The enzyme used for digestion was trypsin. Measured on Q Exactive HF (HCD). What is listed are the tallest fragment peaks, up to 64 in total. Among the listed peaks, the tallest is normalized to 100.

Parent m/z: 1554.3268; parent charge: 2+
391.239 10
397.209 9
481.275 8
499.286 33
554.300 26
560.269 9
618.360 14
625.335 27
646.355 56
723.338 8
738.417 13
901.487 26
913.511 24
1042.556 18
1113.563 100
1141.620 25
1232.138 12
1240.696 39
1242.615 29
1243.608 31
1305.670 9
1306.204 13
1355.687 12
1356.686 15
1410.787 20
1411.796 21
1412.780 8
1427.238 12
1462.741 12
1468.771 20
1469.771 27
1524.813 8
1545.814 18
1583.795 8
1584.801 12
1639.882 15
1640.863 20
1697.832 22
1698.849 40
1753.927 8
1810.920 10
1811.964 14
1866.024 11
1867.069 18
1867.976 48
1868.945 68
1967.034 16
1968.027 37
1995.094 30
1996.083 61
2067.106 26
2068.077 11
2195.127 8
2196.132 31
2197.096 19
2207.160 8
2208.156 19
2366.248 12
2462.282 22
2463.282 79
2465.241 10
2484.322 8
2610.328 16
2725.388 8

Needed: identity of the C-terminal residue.
Lysine, written K.

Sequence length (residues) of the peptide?
It contains 28 residues.

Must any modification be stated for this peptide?
None.

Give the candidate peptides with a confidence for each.
AIAKDFPGIEVVGINDLLEPDYLAYMLK - very strong, 99%

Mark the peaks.
391.239: y3
554.300: y4
625.335: y5
738.417: y6
901.487: y7
1113.563: y9
1242.615: y10
1355.687: y11
1468.771: y12
1583.795: y13
1697.832: y14
1810.920: y15
1867.976: y16
1967.034: y17
2195.127: y19
2462.282: y22
499.286: b5
646.355: b6
913.511: b9
1042.556: b10
1141.620: b11
1240.696: b12
1410.787: b14
1524.813: b15
1639.882: b16
1866.024: b18
1995.094: b19
2207.160: b21
481.275: b5-H2O
618.360: a6
1545.814: parent-NH3++
397.209: internal-PGIE
560.269: internal-PDYLA
723.338: internal-PDYLAY
1356.686: y11 isotope
1411.796: b14 isotope
1469.771: y12 isotope
1584.801: y13 isotope
1698.849: y14 isotope
1968.027: y17 isotope
1996.083: b19 isotope
2208.156: b21 isotope

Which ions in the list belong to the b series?
b5, b6, b9, b10, b11, b12, b14, b15, b16, b18, b19 and b21.

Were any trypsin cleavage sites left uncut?
missed=1; after K4.